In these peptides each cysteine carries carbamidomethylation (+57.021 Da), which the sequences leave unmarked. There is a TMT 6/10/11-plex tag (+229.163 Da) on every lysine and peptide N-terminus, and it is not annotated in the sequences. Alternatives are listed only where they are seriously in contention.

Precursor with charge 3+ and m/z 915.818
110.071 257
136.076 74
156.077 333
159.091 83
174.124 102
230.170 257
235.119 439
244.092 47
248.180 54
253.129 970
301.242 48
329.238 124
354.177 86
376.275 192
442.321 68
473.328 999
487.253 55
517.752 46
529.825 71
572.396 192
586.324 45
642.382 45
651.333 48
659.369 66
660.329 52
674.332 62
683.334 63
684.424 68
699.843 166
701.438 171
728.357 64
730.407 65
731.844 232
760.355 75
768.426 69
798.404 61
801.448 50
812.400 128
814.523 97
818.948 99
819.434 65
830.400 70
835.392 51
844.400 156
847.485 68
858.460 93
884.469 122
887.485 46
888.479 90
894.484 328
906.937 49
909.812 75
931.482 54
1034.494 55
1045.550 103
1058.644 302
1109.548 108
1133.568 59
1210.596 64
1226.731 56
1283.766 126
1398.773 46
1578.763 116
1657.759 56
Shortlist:
1. VINQYM(+15.99)DTHN(+0.98)GPAPFLEVPK, firm, 99%
Mods: oxidation on M6 and deamidation on N10; Elemental formula: C119[13C]8H195N27[15N]2O36S; Theoretical neutral mass: 2744.4249 Da; Share of listed intensity explained: 56%; Bonds covered: 15 of 19; Residues whose order the peaks leave open: N3-Q4, M6-D7, P12-A13, P14-F15
Fragment annotation: Imm-H = 110.07, Imm-Y = 136.08, intact tag = 230.17, a1 = 301.24, b1 = 329.24, y1 = 376.28, b2 = 442.32, y2 = 473.33, int PFLE = 487.25, y7++ = 529.83, y3 = 572.40, int PFLEV = 586.32, y10++ = 642.38, b9++ = 674.33, b4 = 684.42, y4 = 701.44, b10++ = 731.84, b11++ = 760.36, y12++ = 768.43, y5 = 814.52, y13++ = 818.95, b13-H2O++ = 835.39, b13++ = 844.40, b5 = 847.49, precursor-CH4SO+++ = 894.48, precursor-H2O+++ = 909.81, b7-CH4SO = 1045.55, y7 = 1058.64, b7 = 1109.55, b8 = 1210.60, y9 = 1226.73, y10 = 1283.77, y11 = 1398.77

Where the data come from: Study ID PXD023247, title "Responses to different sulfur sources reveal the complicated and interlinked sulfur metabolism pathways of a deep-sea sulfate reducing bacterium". Organism(s): Oceanidesulfovibrio marinus. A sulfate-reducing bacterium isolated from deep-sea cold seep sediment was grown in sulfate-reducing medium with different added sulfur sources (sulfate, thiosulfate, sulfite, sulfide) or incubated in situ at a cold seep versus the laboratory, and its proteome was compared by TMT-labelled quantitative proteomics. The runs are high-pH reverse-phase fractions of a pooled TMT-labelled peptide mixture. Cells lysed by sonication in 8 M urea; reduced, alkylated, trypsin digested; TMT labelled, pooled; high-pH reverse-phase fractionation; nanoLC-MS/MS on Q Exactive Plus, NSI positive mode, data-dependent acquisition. Recorded for this sample: run type: fraction series; strain: CS1; material: cells. Cleaved with trypsin. Fragment spectra were generated by HCD and measured on Q Exactive Plus.